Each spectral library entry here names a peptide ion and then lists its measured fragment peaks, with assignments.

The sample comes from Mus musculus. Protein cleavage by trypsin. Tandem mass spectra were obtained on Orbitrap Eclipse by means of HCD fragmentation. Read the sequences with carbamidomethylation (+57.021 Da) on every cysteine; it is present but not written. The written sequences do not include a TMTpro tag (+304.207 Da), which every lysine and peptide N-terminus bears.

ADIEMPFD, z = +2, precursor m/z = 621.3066
[864.445, 29] "b5"
[846.435, 1] "b5-18"
[836.450, 8] "a5"
[733.405, 100] "b4"
[732.404, 2]
[715.394, 1] "b4-18"
[705.410, 13] "a4"
[689.415, 1]
[604.363, 24] "b3"
[576.368, 4] "a3"
[509.207, 2] "y4"
[491.279, 34] "b2"
[378.166, 26] "y3"
[376.252, 6] "b1"
[376.169, 1] "int(MPF)"
[360.156, 2] "y3-18"
[348.257, 2] "a1"
[305.215, 2] "cleaved tag"
[281.113, 18] "y2"
[245.129, 19] "int(PF)"
[230.170, 2]
[217.134, 36] "int(PF-28)"
[181.603, 1]
[120.081, 7] "F immonium"
Confidence in the match: almost certain, 99%